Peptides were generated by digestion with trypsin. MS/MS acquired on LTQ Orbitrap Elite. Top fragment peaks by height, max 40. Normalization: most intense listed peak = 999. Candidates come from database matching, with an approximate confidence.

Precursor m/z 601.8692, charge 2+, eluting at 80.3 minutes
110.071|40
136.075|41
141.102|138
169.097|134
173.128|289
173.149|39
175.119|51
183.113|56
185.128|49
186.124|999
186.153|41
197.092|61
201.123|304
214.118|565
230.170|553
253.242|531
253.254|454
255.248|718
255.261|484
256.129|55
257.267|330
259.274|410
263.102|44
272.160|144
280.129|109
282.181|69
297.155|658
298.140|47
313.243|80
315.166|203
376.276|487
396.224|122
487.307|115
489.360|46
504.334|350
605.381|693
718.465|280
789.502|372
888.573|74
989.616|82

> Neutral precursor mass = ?
1201.724 Da, where the mass equals 2 times (m/z − 1.00728).

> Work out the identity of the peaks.
a2 = 186.124; y3 = 605.381; b3-H2O = 297.155; b2 = 214.118; tag ion = 230.170; y1 = 376.276; y5 = 789.502; y2 = 504.334; int. VT = 201.123; int. VT-CO = 173.128; y4 = 718.465; b3 = 315.166; int. TVA = 272.160; b4-H2O = 396.224; y2-NH3 = 487.307; y7 = 989.616; y6 = 888.573; b2-NH3 = 197.092; int. VT-H2O = 183.113; int. AL = 185.128; b3-NH3 = 298.140

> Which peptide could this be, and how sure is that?
NVTVALTQK(tmt) 0.99

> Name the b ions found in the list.
b2 and b3.

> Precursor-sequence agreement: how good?
The m/z should be 601.8689 in theory, so the error is +0.4 ppm.